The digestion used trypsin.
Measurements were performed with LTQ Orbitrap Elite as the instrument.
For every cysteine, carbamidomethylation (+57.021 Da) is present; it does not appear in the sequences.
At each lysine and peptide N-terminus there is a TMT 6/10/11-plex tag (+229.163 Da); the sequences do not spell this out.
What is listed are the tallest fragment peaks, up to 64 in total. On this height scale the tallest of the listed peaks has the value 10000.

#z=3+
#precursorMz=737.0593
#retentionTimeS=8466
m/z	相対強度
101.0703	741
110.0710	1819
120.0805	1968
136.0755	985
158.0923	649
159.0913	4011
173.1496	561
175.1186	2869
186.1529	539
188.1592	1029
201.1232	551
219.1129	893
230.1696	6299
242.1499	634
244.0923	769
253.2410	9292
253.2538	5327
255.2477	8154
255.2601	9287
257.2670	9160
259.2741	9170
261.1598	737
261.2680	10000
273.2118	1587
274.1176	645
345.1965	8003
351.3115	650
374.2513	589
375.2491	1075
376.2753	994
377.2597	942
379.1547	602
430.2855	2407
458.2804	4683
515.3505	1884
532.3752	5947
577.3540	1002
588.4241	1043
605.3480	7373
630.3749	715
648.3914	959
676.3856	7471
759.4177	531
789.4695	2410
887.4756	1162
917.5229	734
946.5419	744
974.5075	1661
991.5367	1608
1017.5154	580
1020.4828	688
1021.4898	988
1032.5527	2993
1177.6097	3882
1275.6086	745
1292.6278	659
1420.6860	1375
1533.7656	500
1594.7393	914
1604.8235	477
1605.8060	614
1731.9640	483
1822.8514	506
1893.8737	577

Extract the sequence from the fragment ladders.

Precursor (3+) at m/z 737.0593: neutral mass 2208.156 Da.

y ions, from the C-terminus, starting at water plus a proton (19.018):
y1 175.1186: +156.1008 = R
y2 532.3752: +357.2566 = K(+229.16)
y(n) 991.5367: +459.1615 = an open gap
y(n) 1177.6097: +186.0730 = W
y(n) 1420.6860: +243.0763 = a gap (could be D + Q, or E + N, in either order)
y(n) 1604.8235: +184.1375 = a gap (could be A + L/I, in either order)
Intact peptide (MH+) less the final y ion: 604.34 = an open gap

b series, N-terminal end first, starting from the mass of a proton (1.007):
b1 345.1965: +344.1892 = D with the terminal +229.16
b2 458.2804: +113.0839 = L/I
b3 605.3480: +147.0676 = F
b4 676.3856: +71.0376 = A
b5 789.4695: +113.0839 = L/I
b6 917.5229: +128.0534 = Q
b7 1032.5527: +115.0298 = D

These singly charged ions give only part of the sequence: DLFALQDW(459.1615 Da)KR. I and L are not distinguished.

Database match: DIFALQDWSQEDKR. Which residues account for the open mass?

SQED accounts for the 459.1615 gap (calc. 459.160).
Peptide mass: 2208.158 Da (calculated).

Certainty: secure
Marked peaks: 345.1965 -> b1, 676.3856 -> b4, 605.3480 -> b3, 230.1696 -> cleaved tag, 532.3752 -> y2, 458.2804 -> b2, 159.0913 -> W immonium, 1177.6097 -> y7, 1032.5527 -> b7, 175.1186 -> y1, 789.4695 -> b5, 430.2855 -> a2, 120.0805 -> F immonium, 515.3505 -> y2-17, 974.5075 -> y6-17, 991.5367 -> y6, 1420.6860 -> y9, 887.4756 -> y5-17, 577.3540 -> a3, 648.3914 -> a4, 219.1129 -> int FA, 244.0923 -> int QD, 1275.6086 -> y8-17, 101.0703 -> Q immonium, 261.1598 -> int IF, 917.5229 -> b6, 630.3749 -> y3-17, 158.0923 -> y1-17, 274.1176 -> int WS, 242.1499 -> int LQ, 759.4177 -> y4-17, 1604.8235 -> y11